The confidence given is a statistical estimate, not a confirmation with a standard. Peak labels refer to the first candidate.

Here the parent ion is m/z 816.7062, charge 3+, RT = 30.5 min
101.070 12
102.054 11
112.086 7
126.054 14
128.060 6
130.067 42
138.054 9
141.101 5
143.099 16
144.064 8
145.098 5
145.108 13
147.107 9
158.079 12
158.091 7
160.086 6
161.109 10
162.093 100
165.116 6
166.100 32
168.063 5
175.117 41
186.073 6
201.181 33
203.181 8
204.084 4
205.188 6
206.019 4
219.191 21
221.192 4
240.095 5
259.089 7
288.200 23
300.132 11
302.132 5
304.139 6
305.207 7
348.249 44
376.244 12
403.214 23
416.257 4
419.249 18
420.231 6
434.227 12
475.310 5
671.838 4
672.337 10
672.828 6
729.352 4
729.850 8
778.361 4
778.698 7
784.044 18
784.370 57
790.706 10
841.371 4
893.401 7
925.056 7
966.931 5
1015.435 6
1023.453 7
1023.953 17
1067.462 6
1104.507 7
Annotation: 101.070: imm Q, 102.054: imm E, 112.086: imm R-NH3, 158.091: y1-NH3, 175.117: y1, 288.200: y2, 305.207: cleaved tag, 416.257: y3, 419.249: b1, 671.838: y10^2, 729.352: y11^2, 784.044: precursor-H3PO4^3, 1015.435: y15^2
Candidate sequences:
1) [iTRAQ8plex]-NFS[Phospho]EEDREQQQQEQLR (fairly high, 90%)
Modifications: an iTRAQ 8-plex tag on the N-terminus and phosphorylation on S3
Formula: C90[13C]7H155N31[15N]O40P
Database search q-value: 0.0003
Protein match: Glutactin (Glt, P33438)
Organism: Drosophila melanogaster
Measured neutral mass: 2447.097 Da
Residues whose order the peaks leave open: F2-E5, R7-E13

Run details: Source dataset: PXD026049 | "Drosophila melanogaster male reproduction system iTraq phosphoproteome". Species of origin: Drosophila melanogaster. The sample: material: male reproductive system (testis, accessory gland, ejaculatory duct, ejaculatory bulb); extract: TiO2 phosphopeptide enrichment; mixed conditions: Wolbachia wMel-infected and uninfected males, 3 replicates each. The sample was digested using trypsin. Instrument: Q Exactive HF; fragmentation: HCD.